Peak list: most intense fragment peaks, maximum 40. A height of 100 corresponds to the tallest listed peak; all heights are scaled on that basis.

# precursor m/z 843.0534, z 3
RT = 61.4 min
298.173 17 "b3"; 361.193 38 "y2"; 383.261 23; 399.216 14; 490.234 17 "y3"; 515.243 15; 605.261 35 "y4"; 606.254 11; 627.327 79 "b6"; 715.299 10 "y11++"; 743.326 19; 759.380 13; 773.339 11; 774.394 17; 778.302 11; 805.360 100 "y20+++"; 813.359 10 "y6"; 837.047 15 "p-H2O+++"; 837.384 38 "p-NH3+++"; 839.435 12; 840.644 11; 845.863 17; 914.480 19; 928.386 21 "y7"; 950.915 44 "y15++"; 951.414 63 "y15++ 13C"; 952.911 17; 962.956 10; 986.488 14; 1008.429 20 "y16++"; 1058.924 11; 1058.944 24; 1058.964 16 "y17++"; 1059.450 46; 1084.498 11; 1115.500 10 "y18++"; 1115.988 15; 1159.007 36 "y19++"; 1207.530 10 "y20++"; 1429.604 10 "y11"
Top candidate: IPSITDPNFINNC[Carbamidomethyl]LDAHN[Deamidated]EWR (confident)
Calculated mass: 2526.1598 Da
Precursor mass error: -8.5 ppm
Matched intensity: 63%

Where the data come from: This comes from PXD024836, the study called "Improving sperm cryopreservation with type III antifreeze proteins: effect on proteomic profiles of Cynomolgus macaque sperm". Peptides were generated by digestion with trypsin. Data were collected on timsTOF Pro.